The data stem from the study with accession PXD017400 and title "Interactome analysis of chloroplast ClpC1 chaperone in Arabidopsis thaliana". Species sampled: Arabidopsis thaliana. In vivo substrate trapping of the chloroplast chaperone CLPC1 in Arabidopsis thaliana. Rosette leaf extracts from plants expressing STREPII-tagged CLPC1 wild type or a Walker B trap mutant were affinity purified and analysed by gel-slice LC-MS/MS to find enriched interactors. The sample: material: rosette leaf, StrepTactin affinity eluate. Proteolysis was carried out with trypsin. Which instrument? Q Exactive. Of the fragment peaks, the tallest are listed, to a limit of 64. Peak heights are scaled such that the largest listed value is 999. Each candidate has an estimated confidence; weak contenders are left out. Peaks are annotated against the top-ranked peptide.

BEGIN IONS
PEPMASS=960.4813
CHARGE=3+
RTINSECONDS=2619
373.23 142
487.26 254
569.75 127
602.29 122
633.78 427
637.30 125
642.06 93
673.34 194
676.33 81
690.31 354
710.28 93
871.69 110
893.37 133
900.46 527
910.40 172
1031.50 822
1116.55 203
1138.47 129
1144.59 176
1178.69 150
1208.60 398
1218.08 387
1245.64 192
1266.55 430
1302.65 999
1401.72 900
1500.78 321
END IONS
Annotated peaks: 1302.65 -> y12; 1401.72 -> y13; 1031.50 -> y9; 900.46 -> y8; 1266.55 -> b11; 1500.78 -> y14; 487.26 -> y4; 673.34 -> y6; 1245.64 -> y11; 1144.59 -> y10; 910.40 -> b8; 373.23 -> y3; 893.37 -> b8-NH3; 1138.47 -> b10; 602.29 -> y5; 710.28 -> b6
Proposed sequence: FGETQM[Oxidation]TVNNQIVVGTLMNLADNPTR - probable
Modified residues: oxidation on M6 | Bonds covered: 15 of 25 | Neutral mass: 2878.422 Da | Order not shown by the fragments: F1-M6, T7-V8, N19-L20, P24-R26